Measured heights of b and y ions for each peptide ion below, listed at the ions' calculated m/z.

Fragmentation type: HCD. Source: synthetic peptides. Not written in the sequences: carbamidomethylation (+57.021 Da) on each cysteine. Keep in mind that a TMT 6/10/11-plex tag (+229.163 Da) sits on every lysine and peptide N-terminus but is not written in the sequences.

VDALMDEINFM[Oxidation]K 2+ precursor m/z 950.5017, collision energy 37
329.239 [0.33] <b1>
376.276 [0.38] <y1>
444.266 [1.00] <b2>
515.303 [0.53] <b3>
523.311 [0.05] <y2>
628.387 [0.53] <b4>
670.380 [0.06] <y3>
759.427 [0.24] <b5>
784.422 [0.07] <y4>
874.454 [0.74] <b6>
897.507 [0.04] <y5>
1003.497 [0.54] <b7>
1026.549 [0.05] <y6>
1116.581 [0.27] <b8>
1141.576 [0.03] <y7>
1230.624 [0.25] <b9>
1272.617 [0.04] <y8>
1377.692 [0.12] <b10>
1385.701 [0.02] <y9>
1456.738 [0.03] <y10>
1524.728 [0.01] <b11>
1571.765 [0.02] <y11>

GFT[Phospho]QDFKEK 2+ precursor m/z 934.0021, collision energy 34
287.192 [0.35] <b1>
376.276 [0.82] <y1>
434.260 [0.39] <b2>
505.318 [0.88] <y2>
562.839 [0.09] <y5^2+>
626.869 [0.28] <y6^2+>
858.360 [0.21] <b5>
862.576 [0.25] <y3>
1009.645 [1.00] <y4>
1124.672 [0.24] <y5>
1252.730 [0.50] <y6>

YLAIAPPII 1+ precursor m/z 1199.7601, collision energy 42
245.186 [0.04] <y2>
342.239 [0.08] <y3>
393.234 [0.78] <b1>
439.292 [0.11] <y4>
506.318 [0.87] <b2>
577.355 [1.00] <b3>
690.439 [0.12] <b4>
761.476 [0.03] <b5>

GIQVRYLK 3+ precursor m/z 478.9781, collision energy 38
245.184 [0.02] <y2^2+>
287.192 [0.15] <b1>
326.715 [0.01] <y3^2+>
376.276 [1.00] <y1>
392.256 [0.46] <b5^2+>
400.276 [0.56] <b2>
404.766 [0.04] <y4^2+>
454.300 [0.05] <y5^2+>
473.787 [0.10] <b6^2+>
489.360 [0.68] <y2>
518.329 [0.09] <y6^2+>
528.334 [0.84] <b3>
530.329 [0.12] <b7^2+>
574.871 [0.07] <y7^2+>
627.403 [0.19] <b4>
652.423 [0.60] <y3>

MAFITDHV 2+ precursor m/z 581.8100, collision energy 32
255.145 [0.43] <y2>
361.211 [0.06] <b1>
370.172 [0.09] <y3>
432.248 [0.10] <b2>
471.220 [0.07] <y4>
523.271 [0.46] <b7^2+>
579.316 [0.29] <b3>
584.304 [0.02] <y5>
692.400 [0.22] <b4>
793.448 [0.14] <b5>
802.409 [0.02] <y7>
908.475 [1.00] <b6>

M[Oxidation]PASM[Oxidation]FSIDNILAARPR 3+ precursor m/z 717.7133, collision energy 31
175.119 [0.24] <y1>
214.640 [0.02] <y3^2+>
250.159 [0.02] <y4^2+>
272.172 [0.35] <y2>
285.677 [0.08] <y5^2+>
342.219 [0.17] <y6^2+>
377.206 [0.32] <b1>
398.761 [0.11] <y7^2+>
428.273 [0.04] <y3>
455.783 [1.00] <y8^2+>
499.310 [0.12] <y4>
513.296 [0.10] <y9^2+>
545.295 [0.15] <b3>
569.838 [0.13] <y10^2+>
570.347 [0.38] <y5>
613.354 [0.07] <y11^2+>
632.328 [0.13] <b4>
683.431 [0.45] <y6>
686.888 [0.12] <y12^2+>

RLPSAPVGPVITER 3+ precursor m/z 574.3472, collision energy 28
175.119 [0.82] <y1>
193.639 [0.07] <b1^2+>
250.181 [0.10] <b2^2+>
298.708 [0.04] <b3^2+>
304.162 [0.05] <y2>
342.224 [0.32] <b4^2+>
357.711 [0.45] <y6^2+>
377.742 [0.70] <b5^2+>
386.222 [0.24] <y7^2+>
386.271 [0.05] <b1>
405.209 [0.17] <y3>
426.269 [0.56] <b6^2+>
475.803 [0.95] <b7^2+>
484.282 [0.83] <y9^2+>
499.355 [0.02] <b2>
504.314 [1.00] <b8^2+>
518.293 [0.30] <y4>
519.801 [0.07] <y10^2+>
552.840 [0.11] <b9^2+>
602.374 [0.67] <b10^2+>
617.362 [0.15] <y5>
658.916 [0.46] <b11^2+>
683.440 [0.04] <b4>
709.440 [0.22] <b12^2+>
714.414 [0.45] <y6>
754.477 [0.27] <b5>
771.436 [0.74] <y7>
773.961 [0.55] <b13^2+>
870.504 [0.18] <y8>
950.598 [0.11] <b7>
967.557 [0.25] <y9>
1007.620 [0.10] <b8>
1038.594 [0.04] <y10>
1222.679 [0.03] <y12>

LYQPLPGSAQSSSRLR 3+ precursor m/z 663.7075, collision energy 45
175.119 [0.20] <y1>
288.203 [0.05] <y2>
343.254 [0.60] <b1>
444.304 [0.01] <y3>
452.752 [0.01] <y8^2+>
506.318 [0.82] <b2>
524.778 [0.01] <y10^2+>
573.305 [0.10] <y11^2+>
618.368 [0.02] <y5>
629.847 [0.01] <y12^2+>
634.376 [1.00] <b3>
678.373 [0.02] <y13^2+>
705.400 [0.03] <y6>
731.429 [0.03] <b4>
833.459 [0.02] <y7>
844.513 [0.07] <b5>
904.496 [0.01] <y8>
991.528 [0.02] <y9>
1048.549 [0.03] <y10>
1145.602 [0.08] <y11>
1355.739 [0.02] <y13>